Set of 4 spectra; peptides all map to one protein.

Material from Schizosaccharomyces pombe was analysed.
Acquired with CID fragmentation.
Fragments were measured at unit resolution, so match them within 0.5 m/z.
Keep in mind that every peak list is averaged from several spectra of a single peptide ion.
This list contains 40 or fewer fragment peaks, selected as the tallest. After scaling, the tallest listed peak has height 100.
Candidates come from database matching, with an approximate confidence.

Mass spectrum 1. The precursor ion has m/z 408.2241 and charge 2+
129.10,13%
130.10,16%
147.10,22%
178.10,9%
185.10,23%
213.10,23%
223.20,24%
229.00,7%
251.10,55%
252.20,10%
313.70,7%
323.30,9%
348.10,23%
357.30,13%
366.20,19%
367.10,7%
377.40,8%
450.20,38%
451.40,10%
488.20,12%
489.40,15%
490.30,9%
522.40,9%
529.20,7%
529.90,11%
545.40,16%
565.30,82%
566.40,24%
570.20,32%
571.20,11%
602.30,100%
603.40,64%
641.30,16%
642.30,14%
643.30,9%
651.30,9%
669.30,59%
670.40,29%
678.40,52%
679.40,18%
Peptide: HLDGFVK
Est. probability: 99%
Fragment matches:
| m/z | ion |
|---|---|
| 129.10 | y1-H2O |
| 130.10 | y1-NH3 |
| 147.10 | y1 |
| 223.20 | a2 |
| 229.00 | y2-NH3 |
| 251.10 | b2 |
| 348.10 | b3-H2O |
| 366.20 | b3 |
| 450.20 | y4 |
| 451.40 | y4 13C |
| 565.30 | y5 |
| 566.40 | y5 13C |
| 570.20 | b5 |
| 571.20 | b5 13C |
| 641.30 | a6 |
| 651.30 | b6-H2O |
| 669.30 | b6 |
| 670.40 | b6 13C |
| 678.40 | y6 |
| 679.40 | y6 13C |

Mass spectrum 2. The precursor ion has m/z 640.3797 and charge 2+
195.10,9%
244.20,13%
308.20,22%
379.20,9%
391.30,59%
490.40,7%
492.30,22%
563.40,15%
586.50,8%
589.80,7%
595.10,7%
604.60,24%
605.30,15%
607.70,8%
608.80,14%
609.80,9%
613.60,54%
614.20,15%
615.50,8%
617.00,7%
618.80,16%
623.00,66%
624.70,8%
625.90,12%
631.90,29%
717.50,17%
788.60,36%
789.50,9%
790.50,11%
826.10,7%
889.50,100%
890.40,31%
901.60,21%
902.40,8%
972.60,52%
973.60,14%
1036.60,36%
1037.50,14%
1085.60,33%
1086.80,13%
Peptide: GHIALANIVFPK
Est. probability: 99%
Fragment matches:
| m/z | ion |
|---|---|
| 195.10 | b2 |
| 244.20 | y2 |
| 308.20 | b3 |
| 379.20 | b4 |
| 391.30 | y3 |
| 490.40 | y4 |
| 492.30 | b5 |
| 563.40 | b6 |
| 717.50 | y6 |
| 788.60 | y7 |
| 789.50 | y7 13C |
| 790.50 | b8 |
| 889.50 | b9 |
| 890.40 | b9 13C |
| 901.60 | y8 |
| 902.40 | y8 13C |
| 972.60 | y9 |
| 973.60 | y9 13C |
| 1036.60 | b10 |
| 1037.50 | b10 13C |
| 1085.60 | y10 |

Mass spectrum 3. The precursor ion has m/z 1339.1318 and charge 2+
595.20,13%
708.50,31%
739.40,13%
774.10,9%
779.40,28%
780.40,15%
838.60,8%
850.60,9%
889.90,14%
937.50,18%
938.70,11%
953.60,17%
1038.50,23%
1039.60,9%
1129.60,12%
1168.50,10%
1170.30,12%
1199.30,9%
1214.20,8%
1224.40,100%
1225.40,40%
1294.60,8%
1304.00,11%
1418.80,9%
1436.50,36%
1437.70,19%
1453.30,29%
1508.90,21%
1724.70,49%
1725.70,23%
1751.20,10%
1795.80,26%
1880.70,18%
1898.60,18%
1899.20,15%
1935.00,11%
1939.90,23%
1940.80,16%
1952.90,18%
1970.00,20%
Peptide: AFISGFDGSAGC(cam)AVIGETSAALFTDGR
Est. probability: 99%
Fragment matches:
| m/z | ion |
|---|---|
| 595.20 | y5 |
| 708.50 | y6 |
| 779.40 | y7 |
| 780.40 | y7 13C |
| 850.60 | y8 |
| 937.50 | y9 |
| 953.60 | b10 |
| 1038.50 | y10 |
| 1039.60 | y10 13C |
| 1170.30 | b12 |
| 1224.40 | y12 |
| 1225.40 | y12 13C |
| 1294.60 | y26-H2O++ |
| 1304.00 | y26++ |
| 1418.80 | y14-H2O |
| 1436.50 | y14 |
| 1437.70 | y14 13C |
| 1724.70 | y17 |
| 1725.70 | y17 13C |
| 1795.80 | y18 |
| 1880.70 | b20-H2O |
| 1898.60 | b20 |
| 1939.90 | y20 |
| 1940.80 | y20 13C |
| 1970.00 | b21 |

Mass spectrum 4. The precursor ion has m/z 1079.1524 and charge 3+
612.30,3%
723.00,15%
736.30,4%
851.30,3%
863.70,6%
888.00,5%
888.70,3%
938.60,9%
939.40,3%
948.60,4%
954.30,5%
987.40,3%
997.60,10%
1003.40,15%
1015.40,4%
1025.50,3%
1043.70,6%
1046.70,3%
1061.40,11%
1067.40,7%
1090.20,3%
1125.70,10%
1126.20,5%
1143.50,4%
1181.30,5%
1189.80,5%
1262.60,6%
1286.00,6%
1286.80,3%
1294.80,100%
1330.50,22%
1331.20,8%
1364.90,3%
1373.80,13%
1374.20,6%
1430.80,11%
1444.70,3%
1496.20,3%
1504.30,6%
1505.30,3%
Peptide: EVFNSAPLQAGM(ox)VTSNEPGFYEDGHFGYR
Est. probability: 99%
Fragment matches:
| m/z | ion |
|---|---|
| 736.30 | y6 |
| 851.30 | y7 |
| 938.60 | y16++ |
| 997.60 | y27-NH3+++ or y27-H2O+++ |
| 1003.40 | y27+++ |
| 1061.40 | y18++ |
| 1090.20 | y19++ |
| 1125.70 | y20++ |
| 1143.50 | y9 |
| 1189.80 | y21++ |
| 1294.80 | y23++ |
| 1330.50 | y11-NH3 or y24++ |
| 1373.80 | y25++ |
| 1430.80 | y26++ |
| 1504.30 | y27++ |

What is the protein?
Uncharacterized peptidase C22G7.01c (SPAC22G7.01c, Q09795).

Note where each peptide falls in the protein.
AFISGFDGSAGCAVIGETSAALFTDGR (45-71), HLDGFVK (245-251), GHIALANIVFPK (432-443), EVFNSAPLQAGMVTSNEPGFYEDGHFGYR (490-518).

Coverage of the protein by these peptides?
Of the 598 residues in the protein, the peptides cover 75, or 13%.